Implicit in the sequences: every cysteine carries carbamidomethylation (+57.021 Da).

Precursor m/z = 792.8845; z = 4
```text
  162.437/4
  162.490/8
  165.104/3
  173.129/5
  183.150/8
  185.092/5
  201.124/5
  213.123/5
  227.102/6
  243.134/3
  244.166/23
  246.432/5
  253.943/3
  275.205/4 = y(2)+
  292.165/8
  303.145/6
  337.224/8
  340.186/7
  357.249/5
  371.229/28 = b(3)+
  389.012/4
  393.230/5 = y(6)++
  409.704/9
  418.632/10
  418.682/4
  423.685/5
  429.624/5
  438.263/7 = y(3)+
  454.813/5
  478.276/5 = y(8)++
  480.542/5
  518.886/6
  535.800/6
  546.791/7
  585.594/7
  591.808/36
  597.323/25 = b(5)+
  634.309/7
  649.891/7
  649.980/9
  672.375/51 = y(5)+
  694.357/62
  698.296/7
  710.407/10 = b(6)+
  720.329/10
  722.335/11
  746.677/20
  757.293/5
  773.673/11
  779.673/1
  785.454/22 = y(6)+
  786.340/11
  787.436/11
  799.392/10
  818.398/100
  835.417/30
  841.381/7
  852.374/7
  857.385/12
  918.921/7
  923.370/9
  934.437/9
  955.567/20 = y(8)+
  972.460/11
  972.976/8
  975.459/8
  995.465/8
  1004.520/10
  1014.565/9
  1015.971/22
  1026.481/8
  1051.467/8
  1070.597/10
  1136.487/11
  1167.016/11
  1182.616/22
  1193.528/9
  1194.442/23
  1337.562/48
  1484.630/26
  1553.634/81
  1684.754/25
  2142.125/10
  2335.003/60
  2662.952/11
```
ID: KIEPELQDDASVCSHDSSTNGLISFYKK (confidence 90%)
Mass error: +0.2 ppm; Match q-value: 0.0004; From protein: Glucose-6-phosphate isomerase (gpia, A0A6P6JGX1)

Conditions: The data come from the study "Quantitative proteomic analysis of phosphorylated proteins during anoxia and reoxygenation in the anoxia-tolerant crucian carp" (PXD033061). organism=Carassius carassius. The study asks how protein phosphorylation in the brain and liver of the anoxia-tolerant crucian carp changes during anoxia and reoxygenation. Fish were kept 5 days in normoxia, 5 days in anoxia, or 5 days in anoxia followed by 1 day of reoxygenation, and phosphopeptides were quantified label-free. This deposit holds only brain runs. Experimental condition: material: brain; extract: phosphopeptides (TiO2 enrichment). The proteins had been digested by trypsin. Data acquired on Q Exactive.